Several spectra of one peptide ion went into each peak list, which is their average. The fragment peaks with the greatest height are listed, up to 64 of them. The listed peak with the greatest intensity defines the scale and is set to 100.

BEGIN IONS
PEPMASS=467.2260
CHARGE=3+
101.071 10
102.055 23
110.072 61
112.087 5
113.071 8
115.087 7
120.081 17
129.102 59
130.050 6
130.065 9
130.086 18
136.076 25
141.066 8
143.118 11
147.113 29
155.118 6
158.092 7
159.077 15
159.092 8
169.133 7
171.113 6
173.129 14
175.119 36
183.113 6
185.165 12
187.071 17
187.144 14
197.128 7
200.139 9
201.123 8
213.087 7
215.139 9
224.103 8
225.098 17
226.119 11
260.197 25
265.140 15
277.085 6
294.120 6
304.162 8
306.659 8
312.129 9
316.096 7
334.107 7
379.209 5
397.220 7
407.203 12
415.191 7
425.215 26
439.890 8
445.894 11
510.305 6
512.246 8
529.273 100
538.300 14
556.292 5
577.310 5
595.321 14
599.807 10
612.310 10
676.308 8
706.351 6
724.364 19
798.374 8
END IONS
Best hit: HSSLLGEM[Oxidation]PQER (99%)
PTMs: oxidation on M8
Protein: Carbonic anhydrase 2 (can, P61517)
Position in protein: 130-141
Organism: Escherichia coli
Peak labels: 101.071 [imm(Q)]; 102.055 [imm(E)]; 110.072 [imm(H)]; 112.087 [imm(R-NH3)]; 143.118 [internal LG-CO]; 158.092 [y1-NH3]; 159.077 [internal GE-CO]; 171.113 [internal LG]; 173.129 [internal SL-CO]; 175.119 [y1]; 183.113 [internal SL-H2O]; 187.071 [internal GE]; 201.123 [internal SL]; 225.098 [b2]; 226.119 [internal PQ]; 265.140 [y4^2]; 277.085 [internal EM[Oxidation]]; 294.120 [b3-H2O]; 304.162 [y2]; 312.129 [b3]; 316.096 [internal GEM[Oxidation]-H2O]; 334.107 [internal GEM[Oxidation]]; 397.220 [a4]; 407.203 [b4-H2O]; 415.191 [y3-NH3]; 425.215 [b4]; 445.894 [p-CH4SO^3]; 510.305 [a5]; 512.246 [y4-NH3]; 529.273 [y4]; 538.300 [b5]; 577.310 [b6-H2O]; 595.321 [b6]; 612.310 [y5-CH4SO]; 676.308 [y5]; 706.351 [b7-H2O]; 724.364 [b7]; 798.374 [y7-CH4SO]

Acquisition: Sampled organism(s): Escherichia coli. Fragmentation = HCD.